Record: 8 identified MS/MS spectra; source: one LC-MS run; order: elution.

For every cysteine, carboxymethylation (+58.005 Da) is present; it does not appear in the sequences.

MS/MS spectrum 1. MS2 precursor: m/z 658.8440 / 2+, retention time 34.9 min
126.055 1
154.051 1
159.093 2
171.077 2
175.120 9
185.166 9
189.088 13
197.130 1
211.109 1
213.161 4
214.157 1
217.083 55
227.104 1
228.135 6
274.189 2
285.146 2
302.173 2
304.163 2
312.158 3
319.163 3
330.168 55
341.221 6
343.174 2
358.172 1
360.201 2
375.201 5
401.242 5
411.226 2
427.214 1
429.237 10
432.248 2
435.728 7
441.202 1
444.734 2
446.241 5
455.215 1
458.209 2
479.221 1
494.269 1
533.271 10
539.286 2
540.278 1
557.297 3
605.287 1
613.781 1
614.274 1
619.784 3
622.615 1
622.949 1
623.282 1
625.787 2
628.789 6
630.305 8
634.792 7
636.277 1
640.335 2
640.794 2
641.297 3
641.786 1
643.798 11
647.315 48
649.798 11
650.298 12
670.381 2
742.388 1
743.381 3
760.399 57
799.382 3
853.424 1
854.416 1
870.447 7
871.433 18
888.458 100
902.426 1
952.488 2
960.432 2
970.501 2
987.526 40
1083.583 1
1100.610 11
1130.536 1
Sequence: SELVQINSAAER
Confidence: 0.99
Other candidates: none found
Theoretical neutral mass: 1315.6732 Da; Backbone bonds with an ion: 10 of 11
Explained peaks:
mz,ion
175.120,y1
185.166,internal LV-CO
189.088,a2
213.161,internal LV
217.083,b2
228.135,internal VQ
302.173,a3
304.163,y2
312.158,b3-H2O
330.168,b3
341.221,internal LVQ
358.172,y3-NH3
375.201,y3
401.242,a4
411.226,b4-H2O
429.237,b4
435.728,y8-H2O^2
444.734,y8^2
446.241,y4
494.269,y9^2
533.271,y5
539.286,b5-H2O
557.297,b5
647.315,y6
670.381,b6
742.388,y7-H2O
760.399,y7
870.447,y8-H2O
871.433,y8-NH3
888.458,y8
970.501,y9-NH3
987.526,y9
1083.583,y10-NH3
1100.610,y10

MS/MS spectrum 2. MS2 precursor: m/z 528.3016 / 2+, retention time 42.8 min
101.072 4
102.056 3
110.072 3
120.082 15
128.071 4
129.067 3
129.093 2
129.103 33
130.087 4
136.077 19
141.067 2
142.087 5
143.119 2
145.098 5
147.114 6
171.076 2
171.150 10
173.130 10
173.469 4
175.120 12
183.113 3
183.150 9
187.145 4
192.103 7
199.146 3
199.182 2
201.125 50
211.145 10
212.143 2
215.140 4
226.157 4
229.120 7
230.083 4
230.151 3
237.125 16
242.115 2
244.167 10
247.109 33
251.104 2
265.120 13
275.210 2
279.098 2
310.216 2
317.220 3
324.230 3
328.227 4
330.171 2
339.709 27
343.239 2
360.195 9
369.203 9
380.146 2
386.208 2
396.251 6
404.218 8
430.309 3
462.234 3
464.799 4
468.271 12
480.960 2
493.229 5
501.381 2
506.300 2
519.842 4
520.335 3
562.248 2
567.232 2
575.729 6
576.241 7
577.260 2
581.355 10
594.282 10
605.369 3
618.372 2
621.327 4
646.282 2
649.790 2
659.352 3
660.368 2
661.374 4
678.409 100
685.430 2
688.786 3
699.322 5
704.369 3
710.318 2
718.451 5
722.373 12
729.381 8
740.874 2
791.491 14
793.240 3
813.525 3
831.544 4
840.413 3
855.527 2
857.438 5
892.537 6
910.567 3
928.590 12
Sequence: YTLPLVGHR
Confidence: 0.99
Other candidates: none found
Theoretical neutral mass: 1054.5924 Da; Backbone bonds with an ion: 7 of 8
Explained peaks:
mz,ion
110.072,imm. H
136.077,imm. Y
175.120,y1
183.150,internal LP-CO
187.145,internal TL-CO
211.145,internal LP
215.140,internal TL
237.125,a2
247.109,b2-H2O
265.120,b2
310.216,internal PLV
324.230,internal LPL
339.709,y6^2
360.195,b3-H2O
369.203,y3
396.251,y7^2
468.271,y4
581.355,y5
678.409,y6
791.491,y7
892.537,y8

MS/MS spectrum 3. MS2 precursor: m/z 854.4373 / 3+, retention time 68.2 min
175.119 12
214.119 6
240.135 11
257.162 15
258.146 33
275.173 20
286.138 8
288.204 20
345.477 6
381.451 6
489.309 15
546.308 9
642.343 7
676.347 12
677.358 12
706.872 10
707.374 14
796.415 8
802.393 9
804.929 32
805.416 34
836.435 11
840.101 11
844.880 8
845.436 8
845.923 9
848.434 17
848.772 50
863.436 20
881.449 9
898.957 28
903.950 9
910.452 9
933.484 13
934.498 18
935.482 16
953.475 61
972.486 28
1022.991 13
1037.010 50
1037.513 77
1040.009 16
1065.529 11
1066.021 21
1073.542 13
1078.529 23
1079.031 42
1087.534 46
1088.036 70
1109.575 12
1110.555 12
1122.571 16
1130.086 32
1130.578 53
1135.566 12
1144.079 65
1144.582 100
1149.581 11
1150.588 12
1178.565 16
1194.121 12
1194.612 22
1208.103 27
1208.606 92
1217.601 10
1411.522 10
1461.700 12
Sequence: AAALRPEEDGVFRPSEAFETLQK
Confidence: 0.99
Other candidates: none found
Theoretical neutral mass: 2560.2922 Da; Backbone bonds with an ion: 12 of 22
Explained peaks:
mz,ion
214.119,b3
257.162,y2-H2O
258.146,y2-NH3
275.173,y2
489.309,y4
706.872,b13^2
707.374,b13^2 M+1
796.415,y14-NH3^2
804.929,y14^2
848.434,precursor-H2O^3
848.772,precursor-NH3^3
863.436,b16^2
898.957,b17^2
953.475,b9
972.486,b18^2
1037.010,b19^2
1037.513,b19^2 M+1
1040.009,y18^2
1078.529,b20-H2O^2
1079.031,b20-NH3^2
1087.534,b20^2
1088.036,b20^2 M+1
1109.575,b11
1135.566,b21-NH3^2
1144.079,b21^2
1144.582,b21^2 M+1
1149.581,y10
1150.588,y10 M+1
1208.103,b22^2

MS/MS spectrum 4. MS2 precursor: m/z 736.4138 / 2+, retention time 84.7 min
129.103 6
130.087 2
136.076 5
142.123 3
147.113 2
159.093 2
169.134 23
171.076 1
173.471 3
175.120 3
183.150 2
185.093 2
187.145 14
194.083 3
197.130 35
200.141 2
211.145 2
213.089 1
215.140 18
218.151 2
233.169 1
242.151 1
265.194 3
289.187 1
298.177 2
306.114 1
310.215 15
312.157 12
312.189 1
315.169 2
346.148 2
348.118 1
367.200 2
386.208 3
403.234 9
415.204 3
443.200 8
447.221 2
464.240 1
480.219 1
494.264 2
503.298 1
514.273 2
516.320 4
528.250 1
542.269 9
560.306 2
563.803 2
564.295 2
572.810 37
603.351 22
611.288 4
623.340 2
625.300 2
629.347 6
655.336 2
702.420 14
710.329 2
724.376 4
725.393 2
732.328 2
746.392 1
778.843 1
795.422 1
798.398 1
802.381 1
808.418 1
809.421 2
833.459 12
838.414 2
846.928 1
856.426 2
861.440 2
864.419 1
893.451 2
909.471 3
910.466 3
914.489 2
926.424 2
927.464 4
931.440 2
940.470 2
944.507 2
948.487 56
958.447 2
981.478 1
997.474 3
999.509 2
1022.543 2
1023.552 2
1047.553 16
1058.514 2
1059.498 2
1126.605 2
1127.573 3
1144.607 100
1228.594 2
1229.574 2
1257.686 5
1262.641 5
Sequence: ITIPVDMVSINAAK
Confidence: 0.99
Other candidates: none found
Theoretical neutral mass: 1470.8116 Da; Backbone bonds with an ion: 12 of 13
Explained peaks:
mz,ion
129.103,y1-H2O
130.087,y1-NH3
147.113,y1
183.150,internal IP-CO
187.145,a2
197.130,b2-H2O
200.141,y2-H2O
211.145,internal IP
215.140,b2
218.151,y2
289.187,y3
310.215,b3-H2O
312.157,internal PVD
315.169,internal SIN
346.148,internal VDM
386.208,y4-NH3
403.234,y4
443.200,internal PVDM
516.320,y5
542.269,internal PVDMV
563.803,y11-H2O^2
564.295,y11-NH3^2
572.810,y11^2
603.351,y6
629.347,y12^2
702.420,y7
833.459,y8
948.487,y9
1047.553,y10
1126.605,y11-H2O
1127.573,y11-NH3
1144.607,y11
1257.686,y12
Probably mixed in: EGFGHLSPTGTTEFWLGNEK [z=3] - y4 447.221, y5 560.306, y6 746.392, y7 893.451

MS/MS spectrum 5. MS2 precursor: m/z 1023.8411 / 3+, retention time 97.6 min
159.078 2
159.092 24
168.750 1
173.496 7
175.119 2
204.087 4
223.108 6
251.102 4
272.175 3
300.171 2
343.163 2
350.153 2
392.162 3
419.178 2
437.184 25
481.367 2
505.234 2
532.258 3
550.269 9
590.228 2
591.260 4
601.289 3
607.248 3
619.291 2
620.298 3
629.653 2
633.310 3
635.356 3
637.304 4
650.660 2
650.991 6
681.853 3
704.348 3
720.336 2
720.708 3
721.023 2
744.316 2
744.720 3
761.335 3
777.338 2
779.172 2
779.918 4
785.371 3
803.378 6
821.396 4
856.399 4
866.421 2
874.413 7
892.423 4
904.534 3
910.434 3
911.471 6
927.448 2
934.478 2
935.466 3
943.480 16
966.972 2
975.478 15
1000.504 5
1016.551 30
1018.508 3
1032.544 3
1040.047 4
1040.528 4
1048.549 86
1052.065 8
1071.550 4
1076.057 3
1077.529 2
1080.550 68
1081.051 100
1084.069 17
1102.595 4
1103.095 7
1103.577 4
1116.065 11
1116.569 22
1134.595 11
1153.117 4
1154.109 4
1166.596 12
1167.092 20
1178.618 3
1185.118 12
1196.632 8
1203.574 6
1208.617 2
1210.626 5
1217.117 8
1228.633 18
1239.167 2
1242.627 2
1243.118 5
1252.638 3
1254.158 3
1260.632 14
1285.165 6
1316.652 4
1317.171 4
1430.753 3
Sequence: SYWLSTTAPLPM(ox)M(ox)PVAEEEIRPYISR
Confidence: 0.99
Other candidates: none found
Theoretical neutral mass: 3068.4987 Da; Backbone bonds with an ion: 13 of 25
Explained peaks:
mz,ion
159.092,imm. W
175.119,y1
223.108,a2
251.102,b2
419.178,b3-H2O
437.184,b3
532.258,b4-H2O
550.269,b4
619.291,b5-H2O
635.356,y5
637.304,b5
681.853,y11^2
720.336,b6-H2O
779.918,y13^2
821.396,b7-H2O
892.423,b8-H2O
904.534,y7
910.434,b8
943.480,y16-CH4SO^2
966.972,y16-NH3^2
975.478,y16^2
1016.551,y8-NH3
1048.549,y18-CH4SO^2
1071.550,y18-H2O^2
1080.550,y18^2
1081.051,y18^2 M+1
1084.069,y19-CH4SO^2
1116.065,y19^2
1116.569,y19^2 M+1
1134.595,y20-CH4SO^2
1166.596,y20^2
1167.092,y20^2 M+1
1185.118,y21-CH4SO^2
1208.617,y21-NH3^2
1217.117,y21^2
1228.633,y22-CH4SO^2
1260.632,y22^2
1317.171,y23^2

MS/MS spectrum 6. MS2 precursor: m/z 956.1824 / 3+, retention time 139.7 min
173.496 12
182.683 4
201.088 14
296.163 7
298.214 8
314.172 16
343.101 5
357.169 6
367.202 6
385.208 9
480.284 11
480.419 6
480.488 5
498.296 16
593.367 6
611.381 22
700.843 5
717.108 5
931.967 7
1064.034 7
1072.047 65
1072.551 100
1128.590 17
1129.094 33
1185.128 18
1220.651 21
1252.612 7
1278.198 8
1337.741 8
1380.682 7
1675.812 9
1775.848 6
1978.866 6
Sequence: EALLALLPALSVSAHQSYAEWLQEVK
Confidence: 0.90
Other candidates: none found
Theoretical neutral mass: 2865.5276 Da; Backbone bonds with an ion: 8 of 25
Explained peaks:
mz,ion
201.088,b2
296.163,b3-H2O
298.214,internal ALL
314.172,b3
480.284,b5-H2O
498.296,b5
593.367,b6-H2O
611.381,b6
1072.047,y19^2
1072.551,y19^2 M+1
1128.590,y20^2
1129.094,y20^2 M+1
1185.128,y21^2
1220.651,y22^2
1380.682,y11
1675.812,y14

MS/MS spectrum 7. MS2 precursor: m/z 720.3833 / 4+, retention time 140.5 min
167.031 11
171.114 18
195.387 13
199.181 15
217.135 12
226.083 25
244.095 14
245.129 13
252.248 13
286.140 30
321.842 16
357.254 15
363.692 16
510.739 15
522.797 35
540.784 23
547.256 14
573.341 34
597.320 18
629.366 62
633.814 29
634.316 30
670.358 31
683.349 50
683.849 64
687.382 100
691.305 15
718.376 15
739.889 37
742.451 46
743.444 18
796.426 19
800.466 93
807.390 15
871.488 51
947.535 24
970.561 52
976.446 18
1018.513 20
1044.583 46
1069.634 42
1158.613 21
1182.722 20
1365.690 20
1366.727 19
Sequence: LGDPAEYAHLAQVIIENPFLNGEVIR
Confidence: 0.90
Other candidates: none found
Theoretical neutral mass: 2877.5025 Da; Backbone bonds with an ion: 12 of 25; Protein: 3-hydroxyacyl-CoA dehydrogenase type-2 (HSD17B10, A0A8D1WB63)
Explained peaks:
mz,ion
171.114,b2
217.135,internal PF-CO
226.083,internal EN-H2O
244.095,internal EN
245.129,internal PF
286.140,b3
522.797,y9^2
573.341,y5
633.814,b12^2
634.316,b12^2 M+1
670.358,y6-NH3
683.349,b13^2
683.849,b13^2 M+1
687.382,y6
739.889,b14^2
796.426,b15^2
800.466,y7
947.535,y8
1044.583,y9
1158.613,y10
1365.690,b13

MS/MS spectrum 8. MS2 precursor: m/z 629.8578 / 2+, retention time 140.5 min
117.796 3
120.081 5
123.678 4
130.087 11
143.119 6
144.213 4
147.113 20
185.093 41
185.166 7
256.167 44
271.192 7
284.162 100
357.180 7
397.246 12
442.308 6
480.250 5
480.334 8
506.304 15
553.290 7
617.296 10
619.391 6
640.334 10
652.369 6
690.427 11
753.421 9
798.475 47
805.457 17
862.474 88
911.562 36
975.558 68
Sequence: (ac)-AAVLGDALM(ox)LVK
Confidence: 0.99
Other candidates: none found
Theoretical neutral mass: 1257.7003 Da; Backbone bonds with an ion: 8 of 11
Explained peaks:
mz,ion
130.087,y1-NH3
147.113,y1
185.093,b2
256.167,a3
284.162,b3
357.180,internal LGDA
397.246,b4
442.308,y4-CH4SO
506.304,y4
619.391,y5
640.334,b7
690.427,y6
753.421,b8
798.475,y8-CH4SO
805.457,y7
862.474,y8
911.562,y9-CH4SO
975.558,y9

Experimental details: The specimen is from Sus scrofa. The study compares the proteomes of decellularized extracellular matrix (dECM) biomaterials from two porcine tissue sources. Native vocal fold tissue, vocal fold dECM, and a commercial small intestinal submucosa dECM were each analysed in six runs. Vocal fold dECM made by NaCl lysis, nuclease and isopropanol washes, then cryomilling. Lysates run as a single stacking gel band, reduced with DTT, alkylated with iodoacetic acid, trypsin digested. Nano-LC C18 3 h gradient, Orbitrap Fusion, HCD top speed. Sample conditions: material: vocal fold; treatment: decellularized. enzyme=trypsin. The data come from Orbitrap Fusion.